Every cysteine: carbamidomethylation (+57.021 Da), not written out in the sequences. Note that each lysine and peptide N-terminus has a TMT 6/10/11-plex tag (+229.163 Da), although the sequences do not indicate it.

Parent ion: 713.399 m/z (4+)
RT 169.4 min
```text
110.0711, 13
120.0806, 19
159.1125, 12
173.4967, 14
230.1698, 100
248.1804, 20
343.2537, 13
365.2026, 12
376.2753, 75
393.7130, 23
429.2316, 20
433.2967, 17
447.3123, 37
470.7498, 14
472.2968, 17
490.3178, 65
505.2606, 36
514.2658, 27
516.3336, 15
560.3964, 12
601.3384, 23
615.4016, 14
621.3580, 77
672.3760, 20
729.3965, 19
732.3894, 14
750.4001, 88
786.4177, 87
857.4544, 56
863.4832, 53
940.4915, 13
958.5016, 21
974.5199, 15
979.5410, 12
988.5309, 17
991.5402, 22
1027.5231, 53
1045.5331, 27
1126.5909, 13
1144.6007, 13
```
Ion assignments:
y1+ +K: 376.2753
y2+ +G: 433.2967
b17++: 988.5309
y3-CH4SO+: 516.3336
y4-CH4SO+: 615.4016
b17-H2O++: 979.5410
imm H: 110.0711
cleaved tag: 230.1698
Interpretation: NITLSLVANPSHLEAADPVVM(ox)GK [60%]
Precursor neutral mass: 2849.567 Da
Apparently also in the isolation window: LEEAGGATSVQIEMNK, 3+, precursor 712.38. Ions: b2+ 472.2968, y2+ 490.3178, b3+ 601.3384, y3+ 621.3580, b4+ 672.3760, b5+ 729.3965, y4+ 750.4001, b6+ 786.4177, b7+ 857.4544, y5+ 863.4832, b8+ 958.5016, y6+ 991.5402, b9+ 1045.5331, b10+ 1144.6007

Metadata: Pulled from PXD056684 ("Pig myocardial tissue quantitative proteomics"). In terms of species, the sample is from Sus scrofa domesticus. Experimental condition: strain: Large White; material: myocardial tissue. Enzyme used for proteolysis: trypsin. Fragment spectra were generated by HCD and measured on Orbitrap Fusion.